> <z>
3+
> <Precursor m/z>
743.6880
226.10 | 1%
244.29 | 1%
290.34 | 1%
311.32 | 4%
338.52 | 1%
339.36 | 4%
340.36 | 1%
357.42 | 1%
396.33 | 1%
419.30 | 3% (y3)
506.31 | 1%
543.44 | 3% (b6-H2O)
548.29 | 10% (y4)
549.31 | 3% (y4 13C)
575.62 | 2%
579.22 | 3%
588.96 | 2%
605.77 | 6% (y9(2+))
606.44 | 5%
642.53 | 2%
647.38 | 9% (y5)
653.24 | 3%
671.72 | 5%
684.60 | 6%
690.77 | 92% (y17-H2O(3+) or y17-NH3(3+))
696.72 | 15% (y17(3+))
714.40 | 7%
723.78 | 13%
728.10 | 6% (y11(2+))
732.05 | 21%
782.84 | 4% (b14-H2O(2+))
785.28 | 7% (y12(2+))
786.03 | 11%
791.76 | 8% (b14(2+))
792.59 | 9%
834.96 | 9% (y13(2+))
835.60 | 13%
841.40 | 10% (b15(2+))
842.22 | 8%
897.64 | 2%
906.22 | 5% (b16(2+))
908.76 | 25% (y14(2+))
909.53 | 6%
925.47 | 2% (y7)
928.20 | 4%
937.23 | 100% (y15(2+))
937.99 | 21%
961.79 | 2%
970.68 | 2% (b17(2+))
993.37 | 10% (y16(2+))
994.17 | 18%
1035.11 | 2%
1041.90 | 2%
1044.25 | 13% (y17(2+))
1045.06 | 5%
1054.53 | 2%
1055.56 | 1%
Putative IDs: {"AATLGFVDLMREDYVEEDR": "near certain, 99%"}
Mods: none; Elemental formula: C96H149N25O34S; Error: +0.1 ppm; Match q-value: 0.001; Protein match: Ribulose bisphosphate carboxylase large chain (cbbL, Q44176); Precursor neutral mass: 2228.042 Da; Order not fixed by the main ion series: L9-M10, R11-E12, D13-Y14, D18-R19

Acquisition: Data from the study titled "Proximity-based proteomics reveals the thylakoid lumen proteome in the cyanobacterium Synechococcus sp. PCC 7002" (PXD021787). Species listed for the study: Synechococcus sp. and Picosynechococcus sp. PCC 7002. APEX2 proximity labelling was used to map the thylakoid lumen proteome of the cyanobacterium Synechococcus sp. PCC 7002. Biotinylated proteins from cells expressing lumen-targeted PsbU-APEX2 were compared with those from cells expressing cytoplasmic GFP-APEX2 (two independent samples each) by label-free proteomics. The sample: strain: PCC 7002; material: cells; medium: A+ medium, 37 °C, continuous light; treatment: biotin-phenol 2.5 mM 30 min then H2O2 10 mM 1 min (APEX2 labelling); extract: streptavidin enrichment of biotinylated proteins, on-bead trypsin digest. The digestion used trypsin. MS used: Q Exactive HF-X. The fragment scans are low resolution (about ±0.5 m/z).